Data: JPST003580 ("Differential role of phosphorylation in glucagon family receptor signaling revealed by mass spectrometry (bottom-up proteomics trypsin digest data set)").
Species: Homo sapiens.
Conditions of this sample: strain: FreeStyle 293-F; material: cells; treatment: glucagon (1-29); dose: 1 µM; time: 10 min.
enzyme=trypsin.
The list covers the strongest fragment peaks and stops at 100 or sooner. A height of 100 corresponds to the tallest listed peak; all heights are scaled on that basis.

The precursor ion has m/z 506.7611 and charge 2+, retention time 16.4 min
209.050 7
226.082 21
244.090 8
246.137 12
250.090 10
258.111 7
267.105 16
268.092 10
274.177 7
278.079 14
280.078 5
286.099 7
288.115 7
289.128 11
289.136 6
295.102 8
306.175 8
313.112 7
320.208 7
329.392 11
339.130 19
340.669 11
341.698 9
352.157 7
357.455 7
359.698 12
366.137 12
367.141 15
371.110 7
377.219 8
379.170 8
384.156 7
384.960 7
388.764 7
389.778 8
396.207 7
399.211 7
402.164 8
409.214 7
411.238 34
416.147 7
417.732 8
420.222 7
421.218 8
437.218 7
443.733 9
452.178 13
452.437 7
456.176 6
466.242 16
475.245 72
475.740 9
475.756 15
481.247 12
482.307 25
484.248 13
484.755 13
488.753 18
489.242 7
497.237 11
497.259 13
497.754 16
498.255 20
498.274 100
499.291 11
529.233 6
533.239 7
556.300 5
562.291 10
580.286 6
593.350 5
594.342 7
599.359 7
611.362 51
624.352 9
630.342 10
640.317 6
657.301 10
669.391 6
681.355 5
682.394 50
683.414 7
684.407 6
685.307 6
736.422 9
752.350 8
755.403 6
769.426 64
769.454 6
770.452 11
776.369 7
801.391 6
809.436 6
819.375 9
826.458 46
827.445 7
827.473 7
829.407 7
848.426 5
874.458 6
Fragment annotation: 411.238 [y3 +HVR], 498.274 [y4 +S], 611.362 [y5 +L], 682.394 [y6 +A], 341.698 [y6++], 769.426 [y7 +S], 826.458 [y8 +G], 244.090 [b2 +[+57.0215]-EG], 402.164 [b4 +SA], 481.247 [y4-NH3], 593.350 [y5-H2O], 594.342 [y5-NH3], 809.436 [y8-NH3], 226.082 [b2-H2O], 313.112 [b3-H2O], 384.156 [b4-H2O], 497.237 [b5-H2O], 497.754 [parent-H2O++], 498.255 [parent-NH3++], 409.214 [ALSH internal]
Rank 1: [+57.0215]-EGSALSHVR
Confidence: 0.65
Runners-up: E[+57.0215]GSALSHVR (prob. 0.20)
Species: Homo sapiens; Observed mass: 1011.508 Da